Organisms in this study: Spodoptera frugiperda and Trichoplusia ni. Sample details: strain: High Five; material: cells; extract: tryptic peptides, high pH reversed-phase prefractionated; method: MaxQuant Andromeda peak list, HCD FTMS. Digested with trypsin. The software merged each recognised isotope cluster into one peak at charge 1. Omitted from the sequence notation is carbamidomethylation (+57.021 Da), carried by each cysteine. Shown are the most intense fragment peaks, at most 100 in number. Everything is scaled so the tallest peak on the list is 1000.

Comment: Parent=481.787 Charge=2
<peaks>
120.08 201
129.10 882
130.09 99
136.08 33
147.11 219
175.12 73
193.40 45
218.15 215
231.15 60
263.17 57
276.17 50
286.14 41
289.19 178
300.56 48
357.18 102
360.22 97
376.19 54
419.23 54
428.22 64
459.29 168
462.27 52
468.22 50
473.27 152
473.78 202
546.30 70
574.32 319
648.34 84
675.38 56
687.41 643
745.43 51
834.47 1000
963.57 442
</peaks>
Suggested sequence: KFIDVAAAK
Est. probability: 0.99
Modified residues: none
Bond coverage: 8 of 8
Species: Trichoplusia ni
Measured neutral mass: 961.559 Da
Interpreted peaks: 120.08 imm. F, 129.10 y1-H2O+, 130.09 y1-NH3+, 147.11 y1+, 218.15 y2+, 276.17 b2+, 286.14 internal DVA, 289.19 y3+, 357.18 internal DVAA, 360.22 y4+, 376.19 internal FID, 459.29 y5+, 473.27 precursor-NH3++, 574.32 y6+, 687.41 y7+, 745.43 b7+, 834.47 y8+